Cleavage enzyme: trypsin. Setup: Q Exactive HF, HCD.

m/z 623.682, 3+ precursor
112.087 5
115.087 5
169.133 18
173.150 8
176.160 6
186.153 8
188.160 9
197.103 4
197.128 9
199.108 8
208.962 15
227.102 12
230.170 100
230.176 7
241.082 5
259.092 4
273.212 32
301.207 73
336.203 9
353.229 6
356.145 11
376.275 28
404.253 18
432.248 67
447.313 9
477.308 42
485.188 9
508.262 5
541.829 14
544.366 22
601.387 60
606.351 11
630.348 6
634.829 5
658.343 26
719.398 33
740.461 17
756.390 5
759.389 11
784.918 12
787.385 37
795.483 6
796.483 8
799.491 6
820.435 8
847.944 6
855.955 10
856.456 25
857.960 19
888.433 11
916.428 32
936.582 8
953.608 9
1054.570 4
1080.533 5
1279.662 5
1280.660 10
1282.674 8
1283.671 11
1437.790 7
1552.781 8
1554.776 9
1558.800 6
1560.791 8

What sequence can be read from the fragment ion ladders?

Since the precursor at m/z 623.682 has charge 3+, its neutral mass is 1868.024 Da.

y ladder from the C-terminus, baseline water + proton = 19.018:
y1 376.275: +357.257 = K(+229.16)
y2 447.313: +71.038 = A
y3 544.366: +97.053 = P
y4 601.387: +57.021 = G
y? 953.608: +352.221 = an unread stretch
y? 1437.790: +484.182 = an unread stretch
Subtract the last y ion from the whole peptide (MH+): 431.24 = a gap that may be A + M, or D + S, or T + T, after taking off the terminal +229.16 (this step gives no order)

b ladder (N-terminus first), start = proton (1.007):
b1 301.207: +300.200 = A with the terminal +229.16
b2 432.248: +131.041 = M
b4 658.343: +226.095 = a gap that may be E + P (this step gives no order)
b5 787.385: +129.042 = E
b6 916.428: +129.043 = E

Result: [TMT6plex]-AM<226.095>EE<352.221>GPAK[TMT6plex], incomplete where a mass is shown.

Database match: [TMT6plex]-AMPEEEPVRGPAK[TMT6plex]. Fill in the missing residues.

The gap of 226.095 is PE, calculated 226.095.
The gap of 352.221 is PVR, calculated 352.222.
Total: 1868.023 Da calculated, 1868.024 Da from the precursor.

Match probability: 99%
Explained peaks:
230.170: whole tag
301.207: b1
432.248: b2
601.387: y4
477.308: y7 2+
787.385: b5
719.398: y11 2+
916.428: b6
273.212: a1
376.275: y1
658.343: b4
544.366: y3
404.253: a2
169.133: internal PV-CO
740.461: y5-NH3
541.829: y8 2+
784.918: y12 2+
227.102: internal PE
606.351: y9 2+
888.433: a6
356.145: internal PEE
759.389: a5
197.128: internal PV
485.188: internal PEEE
447.313: y2
953.608: y7
199.108: internal PE-CO
936.582: y7-NH3
1437.790: y11
353.229: internal PVR
630.348: a4
634.829: b9 2+
112.087: imm(R-NH3)
241.082: internal EE-H2O
259.092: internal EE